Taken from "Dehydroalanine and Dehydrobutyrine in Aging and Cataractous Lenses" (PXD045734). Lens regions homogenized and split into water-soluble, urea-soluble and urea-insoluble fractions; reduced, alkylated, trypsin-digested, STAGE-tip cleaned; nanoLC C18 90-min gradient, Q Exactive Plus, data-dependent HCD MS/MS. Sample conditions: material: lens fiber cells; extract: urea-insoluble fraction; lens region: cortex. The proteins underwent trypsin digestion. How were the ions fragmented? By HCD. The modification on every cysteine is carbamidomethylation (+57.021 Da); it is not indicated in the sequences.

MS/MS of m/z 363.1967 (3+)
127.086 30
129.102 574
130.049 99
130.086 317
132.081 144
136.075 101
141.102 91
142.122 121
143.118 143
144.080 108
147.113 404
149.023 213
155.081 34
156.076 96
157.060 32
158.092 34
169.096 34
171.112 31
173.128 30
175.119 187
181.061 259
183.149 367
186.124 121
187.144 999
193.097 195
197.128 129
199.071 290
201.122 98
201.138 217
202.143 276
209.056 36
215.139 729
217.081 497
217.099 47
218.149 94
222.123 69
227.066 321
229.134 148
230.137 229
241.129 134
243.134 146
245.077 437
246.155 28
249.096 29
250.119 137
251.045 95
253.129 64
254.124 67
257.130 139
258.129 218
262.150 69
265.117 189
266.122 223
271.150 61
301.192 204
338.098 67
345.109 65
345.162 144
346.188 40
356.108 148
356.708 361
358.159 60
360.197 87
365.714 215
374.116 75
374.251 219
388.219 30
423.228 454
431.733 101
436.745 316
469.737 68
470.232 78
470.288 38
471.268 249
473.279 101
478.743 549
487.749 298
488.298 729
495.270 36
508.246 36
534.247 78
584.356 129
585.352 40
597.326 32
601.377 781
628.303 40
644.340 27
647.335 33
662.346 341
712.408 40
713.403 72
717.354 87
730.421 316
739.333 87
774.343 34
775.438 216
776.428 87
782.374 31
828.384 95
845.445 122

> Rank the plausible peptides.
#1 LEDELNRAK - 0.99

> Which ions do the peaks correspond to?
- y5, 601.377
- y4, 488.298
- a2, 215.139
- y1-H2O, 129.102
- y8-H2O++, 478.743
- y7++, 423.228
- y1, 147.113
- y6-H2O++, 356.708
- y1-NH3, 130.086
- y6, 730.421
- y8++, 487.749
- y4-NH3, 471.268
- y3, 374.251
- y6++, 365.714
- y5++, 301.192
- internal EDE-H2O, 356.108
- b2, 243.134
- y5-NH3, 584.356
- y7, 845.445
- y2-NH3, 201.122
- y2, 218.149
- internal EDE, 374.116
- b3, 358.159
- y6-H2O, 712.408

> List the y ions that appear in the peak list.
y1, y2, y3, y4, y5, y6, y7 and y8.

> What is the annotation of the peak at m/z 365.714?
m/z 365.714 represents y6++, namely the last 6 residues (ELNRAK), charge 2+.